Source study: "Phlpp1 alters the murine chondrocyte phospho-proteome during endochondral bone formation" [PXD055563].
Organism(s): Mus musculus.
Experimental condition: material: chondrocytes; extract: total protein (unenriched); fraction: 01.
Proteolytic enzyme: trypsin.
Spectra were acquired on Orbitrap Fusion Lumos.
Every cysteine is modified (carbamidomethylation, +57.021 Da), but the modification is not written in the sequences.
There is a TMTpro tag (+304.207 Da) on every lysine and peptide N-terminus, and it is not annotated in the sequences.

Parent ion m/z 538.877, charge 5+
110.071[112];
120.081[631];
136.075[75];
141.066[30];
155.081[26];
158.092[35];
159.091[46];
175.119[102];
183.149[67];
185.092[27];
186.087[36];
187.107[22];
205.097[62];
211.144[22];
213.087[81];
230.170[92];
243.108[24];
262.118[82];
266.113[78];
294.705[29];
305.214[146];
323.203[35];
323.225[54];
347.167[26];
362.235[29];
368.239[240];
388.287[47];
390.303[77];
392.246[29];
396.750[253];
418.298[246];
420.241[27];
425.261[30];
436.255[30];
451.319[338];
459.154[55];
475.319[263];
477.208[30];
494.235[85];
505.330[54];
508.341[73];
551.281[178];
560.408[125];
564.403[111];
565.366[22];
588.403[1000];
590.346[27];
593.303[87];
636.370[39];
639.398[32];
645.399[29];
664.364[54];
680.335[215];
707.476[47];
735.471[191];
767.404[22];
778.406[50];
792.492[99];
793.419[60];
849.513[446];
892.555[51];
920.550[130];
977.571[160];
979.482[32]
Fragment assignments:
- 451.319: y1 +K
- 564.403: y2 +L
- 436.255: b1 +M
- 551.281: b2 +D
- 664.364: b3 +I
- 778.406: b4 +N
- 636.370: a3
- 110.071: immonium H
- 159.091: immonium W
- 305.214: whole tag
Call: MDINAPDMDVQGPDWHLK
Estimated probability: 90%
Alternatives: none
Formula: C106[13C]14H186N26[15N]4O35S2; Matched intensity: 16%; Backbone bonds with an ion: 6 of 17; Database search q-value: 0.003; Organism: Mus musculus; Observed mass: 2689.349 Da